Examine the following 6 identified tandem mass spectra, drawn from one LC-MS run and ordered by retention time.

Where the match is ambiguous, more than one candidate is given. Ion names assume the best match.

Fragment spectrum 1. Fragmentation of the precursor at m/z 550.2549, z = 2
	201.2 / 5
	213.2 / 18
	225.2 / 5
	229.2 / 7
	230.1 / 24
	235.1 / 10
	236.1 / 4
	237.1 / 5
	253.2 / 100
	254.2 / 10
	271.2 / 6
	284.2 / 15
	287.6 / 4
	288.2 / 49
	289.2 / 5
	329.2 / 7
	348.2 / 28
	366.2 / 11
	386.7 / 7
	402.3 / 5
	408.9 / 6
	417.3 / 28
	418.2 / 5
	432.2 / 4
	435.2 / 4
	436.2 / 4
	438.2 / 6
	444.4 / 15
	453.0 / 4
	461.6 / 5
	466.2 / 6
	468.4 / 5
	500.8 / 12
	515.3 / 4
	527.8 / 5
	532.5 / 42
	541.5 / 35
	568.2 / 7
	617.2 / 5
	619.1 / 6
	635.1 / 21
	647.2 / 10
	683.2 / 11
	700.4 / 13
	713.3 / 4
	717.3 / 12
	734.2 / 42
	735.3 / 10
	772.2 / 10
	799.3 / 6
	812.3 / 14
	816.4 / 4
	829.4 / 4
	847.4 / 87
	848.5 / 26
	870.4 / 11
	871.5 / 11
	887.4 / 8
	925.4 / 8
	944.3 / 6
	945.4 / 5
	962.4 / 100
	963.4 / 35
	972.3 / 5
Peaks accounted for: {"288.2": "y2", "417.3": "y3", "532.5": "y4", "647.2": "y5", "734.2": "y6", "847.4": "y7", "962.4": "y8", "253.2": "b2", "366.2": "b3", "568.2": "b5", "683.2": "b6", "812.3": "b7", "925.4": "b8", "271.2": "y2-NH3", "515.3": "y4-NH3", "717.3": "y6-NH3", "829.4": "y7-H2O", "944.3": "y8-H2O", "235.1": "b2-H2O", "348.2": "b3-H2O", "435.2": "b4-H2O", "225.2": "a2", "541.5": "parent-H2O^2", "418.2": "y3 13C", "735.3": "y6 13C", "848.5": "y7 13C", "963.4": "y8 13C"}
Putative peptide: HDLSDDELR (0.99)
Modifications: none; Elemental formula: C44H70N14O19; Matched intensity: 70%; Bond coverage: 8 of 8; From protein: HTH-type transcriptional regulator GlnR (glnR, P37582); Residues whose order the peaks leave open: none

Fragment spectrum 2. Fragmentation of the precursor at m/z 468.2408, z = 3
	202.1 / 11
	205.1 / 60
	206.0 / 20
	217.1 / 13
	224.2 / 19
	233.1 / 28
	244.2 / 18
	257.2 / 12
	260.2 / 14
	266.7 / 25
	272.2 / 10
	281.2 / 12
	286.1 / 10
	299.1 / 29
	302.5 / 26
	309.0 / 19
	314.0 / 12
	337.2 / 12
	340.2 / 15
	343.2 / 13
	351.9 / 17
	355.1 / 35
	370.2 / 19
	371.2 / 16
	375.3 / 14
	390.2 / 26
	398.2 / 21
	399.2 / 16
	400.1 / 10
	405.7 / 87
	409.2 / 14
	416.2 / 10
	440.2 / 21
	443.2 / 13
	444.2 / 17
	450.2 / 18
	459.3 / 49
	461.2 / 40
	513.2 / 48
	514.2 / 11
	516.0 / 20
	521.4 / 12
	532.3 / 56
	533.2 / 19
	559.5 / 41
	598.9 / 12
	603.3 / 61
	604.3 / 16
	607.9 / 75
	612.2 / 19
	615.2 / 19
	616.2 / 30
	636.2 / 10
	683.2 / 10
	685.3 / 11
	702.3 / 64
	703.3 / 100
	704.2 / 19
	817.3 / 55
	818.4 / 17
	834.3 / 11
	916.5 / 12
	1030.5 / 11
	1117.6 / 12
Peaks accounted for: {"390.2": "y3", "461.2": "y4", "532.3": "y5", "266.7": "y5^2", "603.3": "y6", "702.3": "y7", "351.9": "y7^2", "817.3": "y8", "409.2": "y8^2", "916.5": "y9", "1030.5": "y10", "516.0": "y10^2", "1117.6": "y11", "559.5": "y11^2", "607.9": "y12^2", "405.7": "y12^3", "443.2": "y4-H2O", "444.2": "y4-NH3", "685.3": "y7-NH3", "355.1": "b4-H2O", "683.2": "b7-H2O", "286.1": "b3 or y2-NH3", "533.2": "y5 13C", "604.3": "y6 13C", "818.4": "y8 13C"}
Putative peptide: GMPSNVDVAAASKR (0.99)
Modifications: none; Elemental formula: C57H99N19O20S; Matched intensity: 48%; Bond coverage: 10 of 13; From protein: Putative 2-hydroxyacid dehydrogenase YoaD (yoaD, O34815); Residues whose order the peaks leave open: G1-M2, S12-R14

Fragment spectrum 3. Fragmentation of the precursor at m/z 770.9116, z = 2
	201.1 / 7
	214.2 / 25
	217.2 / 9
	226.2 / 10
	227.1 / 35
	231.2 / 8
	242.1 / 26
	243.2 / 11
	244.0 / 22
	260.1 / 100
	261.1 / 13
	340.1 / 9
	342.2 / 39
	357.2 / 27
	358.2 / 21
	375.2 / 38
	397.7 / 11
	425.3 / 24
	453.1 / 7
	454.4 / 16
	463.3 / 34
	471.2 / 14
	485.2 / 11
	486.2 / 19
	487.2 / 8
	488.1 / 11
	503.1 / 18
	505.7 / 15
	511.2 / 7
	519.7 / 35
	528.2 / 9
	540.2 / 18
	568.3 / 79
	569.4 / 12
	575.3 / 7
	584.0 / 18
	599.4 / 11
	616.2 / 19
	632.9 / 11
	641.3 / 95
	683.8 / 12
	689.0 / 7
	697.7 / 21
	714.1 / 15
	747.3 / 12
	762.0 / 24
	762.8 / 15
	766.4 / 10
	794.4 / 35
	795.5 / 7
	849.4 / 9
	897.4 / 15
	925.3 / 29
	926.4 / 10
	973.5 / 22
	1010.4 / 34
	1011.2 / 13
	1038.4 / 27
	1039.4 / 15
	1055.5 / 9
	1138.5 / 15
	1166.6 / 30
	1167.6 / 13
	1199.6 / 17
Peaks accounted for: {"260.1": "y2", "375.2": "y3", "503.1": "y4", "616.2": "y5", "747.3": "y6", "973.5": "y8", "1199.6": "y10", "214.2": "b2", "342.2": "b3", "568.3": "b5", "794.4": "b7", "397.7": "b7^2", "925.3": "b8", "463.3": "b8^2", "1038.4": "b9", "519.7": "b9^2", "1166.6": "b10", "641.3": "b11^2", "242.1": "y2-H2O", "485.2": "y4-H2O", "486.2": "y4-NH3", "689.0": "b12-H2O^2", "540.2": "a5", "766.4": "a7", "897.4": "a8", "1138.5": "a10", "762.0": "parent-H2O^2", "569.4": "b5 13C", "795.5": "b7 13C", "926.4": "b8 13C", "1039.4": "b9 13C", "1167.6": "b10 13C"}
Putative peptide: GRKPEPEMLQDLK (0.99)
Modifications: none; Elemental formula: C66H113N19O21S; Matched intensity: 65%; Bond coverage: 8 of 12; From protein: Coproporphyrin III ferrochelatase (cpfC, P32396); Residues whose order the peaks leave open: G1-R2, P4-E5, P6-E7, L12-K13

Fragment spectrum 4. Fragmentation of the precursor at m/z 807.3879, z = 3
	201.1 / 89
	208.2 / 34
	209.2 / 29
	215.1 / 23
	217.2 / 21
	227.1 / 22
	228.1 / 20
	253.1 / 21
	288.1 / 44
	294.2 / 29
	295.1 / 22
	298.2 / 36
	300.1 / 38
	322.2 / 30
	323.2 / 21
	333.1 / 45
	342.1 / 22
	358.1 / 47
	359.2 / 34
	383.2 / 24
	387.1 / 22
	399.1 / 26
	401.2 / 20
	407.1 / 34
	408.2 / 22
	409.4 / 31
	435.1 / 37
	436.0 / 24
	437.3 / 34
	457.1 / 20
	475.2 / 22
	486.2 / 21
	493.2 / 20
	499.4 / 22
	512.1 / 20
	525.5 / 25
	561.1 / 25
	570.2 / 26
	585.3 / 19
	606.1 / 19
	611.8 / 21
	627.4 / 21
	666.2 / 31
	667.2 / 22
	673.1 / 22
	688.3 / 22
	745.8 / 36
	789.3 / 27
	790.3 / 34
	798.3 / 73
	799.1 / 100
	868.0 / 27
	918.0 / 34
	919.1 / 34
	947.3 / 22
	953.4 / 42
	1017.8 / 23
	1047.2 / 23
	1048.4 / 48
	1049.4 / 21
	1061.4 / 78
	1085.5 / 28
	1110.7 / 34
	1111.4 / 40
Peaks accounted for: {"333.1": "y3", "493.2": "y4", "868.0": "y15^2", "953.4": "y17^2", "1017.8": "y18^2", "1061.4": "y19^2", "1110.7": "y20^2", "201.1": "b2", "300.1": "b3", "387.1": "b4", "475.2": "y4-H2O", "1085.5": "y9 or b11"}
Putative peptide: TVVSEAVTNAIIHGYEENC[Carbamidomethyl]EGK (0.90)
Modifications: carbamidomethylation on C19; Elemental formula: C102H162N28O38S; Matched intensity: 23%; Bond coverage: 7 of 21; From protein: Anti-sigma F factor (spoIIAB, P10728); Residues whose order the peaks leave open: T1-V2, A6-V7, T8-N18, E20-K22

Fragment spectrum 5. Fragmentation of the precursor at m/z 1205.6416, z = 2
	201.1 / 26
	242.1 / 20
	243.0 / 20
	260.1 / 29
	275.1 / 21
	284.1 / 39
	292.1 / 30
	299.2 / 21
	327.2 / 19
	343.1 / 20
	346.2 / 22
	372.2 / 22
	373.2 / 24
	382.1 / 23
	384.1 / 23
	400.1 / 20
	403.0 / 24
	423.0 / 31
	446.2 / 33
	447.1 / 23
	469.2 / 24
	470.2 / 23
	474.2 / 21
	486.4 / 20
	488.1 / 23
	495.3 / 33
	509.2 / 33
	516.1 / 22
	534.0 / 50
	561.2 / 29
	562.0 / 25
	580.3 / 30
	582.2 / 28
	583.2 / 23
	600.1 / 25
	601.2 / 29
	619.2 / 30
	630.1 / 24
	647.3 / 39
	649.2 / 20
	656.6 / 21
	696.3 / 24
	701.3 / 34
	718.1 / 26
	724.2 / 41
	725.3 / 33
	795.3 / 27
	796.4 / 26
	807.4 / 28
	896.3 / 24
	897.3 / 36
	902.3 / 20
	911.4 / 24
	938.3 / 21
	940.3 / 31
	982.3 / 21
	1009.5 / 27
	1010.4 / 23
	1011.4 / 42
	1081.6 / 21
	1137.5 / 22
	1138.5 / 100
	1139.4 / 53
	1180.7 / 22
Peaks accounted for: {"260.1": "y2", "446.2": "y3", "561.2": "y4", "724.2": "y5", "795.3": "y6", "896.3": "y7", "1009.5": "y8", "1137.5": "y10", "284.1": "b3", "242.1": "y2-H2O", "495.3": "b6-H2O", "582.2": "b7-H2O", "327.2": "a4", "384.1": "a5"}
Putative peptide: IGLAGTSMGGITTLGALTAYDWIK (0.90)
Modifications: none; Elemental formula: C109H176N26O33S; Matched intensity: 22%; Bond coverage: 9 of 23; From protein: Putative esterase YitV (yitV, P70948); Residues whose order the peaks leave open: I1-L3, A4-L14, G15-A16, I23-K24

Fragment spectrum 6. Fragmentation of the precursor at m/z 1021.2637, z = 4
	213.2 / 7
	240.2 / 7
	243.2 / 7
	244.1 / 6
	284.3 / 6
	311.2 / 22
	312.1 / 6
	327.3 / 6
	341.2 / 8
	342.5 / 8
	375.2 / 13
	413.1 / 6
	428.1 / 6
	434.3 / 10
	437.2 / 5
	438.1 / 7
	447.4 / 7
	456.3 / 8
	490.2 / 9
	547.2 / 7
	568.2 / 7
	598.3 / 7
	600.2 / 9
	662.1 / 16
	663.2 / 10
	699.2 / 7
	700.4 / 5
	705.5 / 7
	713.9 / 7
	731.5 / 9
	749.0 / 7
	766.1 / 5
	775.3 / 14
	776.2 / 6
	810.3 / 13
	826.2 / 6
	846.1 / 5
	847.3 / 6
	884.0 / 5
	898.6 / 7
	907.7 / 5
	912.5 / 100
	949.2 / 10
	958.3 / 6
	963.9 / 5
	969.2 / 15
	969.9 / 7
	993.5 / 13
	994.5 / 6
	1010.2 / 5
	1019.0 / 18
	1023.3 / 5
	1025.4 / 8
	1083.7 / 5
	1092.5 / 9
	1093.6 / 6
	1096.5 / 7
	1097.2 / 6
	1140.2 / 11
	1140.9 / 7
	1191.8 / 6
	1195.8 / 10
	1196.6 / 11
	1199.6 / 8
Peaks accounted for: {"434.3": "y3", "547.2": "y4", "731.5": "y6", "993.5": "y8", "1092.5": "y9", "1191.8": "y10", "810.3": "y14^2", "284.3": "b3", "447.4": "b4", "994.5": "y8 13C", "1093.6": "y9 13C"}
Putative peptide: VALYNQNGSTAGDIELNASVFGIEPNESVVFDAILMQR (0.90)
Modifications: none; Elemental formula: C179H281N47O60S; Matched intensity: 15%; Bond coverage: 9 of 37; From protein: Large ribosomal subunit protein uL4 (rplD, P42921); Residues whose order the peaks leave open: V1-L3, N5-E24, P25-S28, F31-D32, A33-I34, M36-R38

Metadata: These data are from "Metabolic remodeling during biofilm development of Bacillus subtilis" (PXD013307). The biological material was derived from Bacillus subtilis subsp. subtilis NCIB 3610 = ATCC 6051 = DSM 10. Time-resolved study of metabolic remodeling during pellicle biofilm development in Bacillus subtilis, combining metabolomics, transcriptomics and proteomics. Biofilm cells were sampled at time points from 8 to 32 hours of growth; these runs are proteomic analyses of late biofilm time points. The sample: strain: NCIB 3610; material: pellicle biofilm cells; time: 28 h. Proteolysis: trypsin. The experiment used HCD for fragmentation. Fragment tolerance: 0.5 m/z.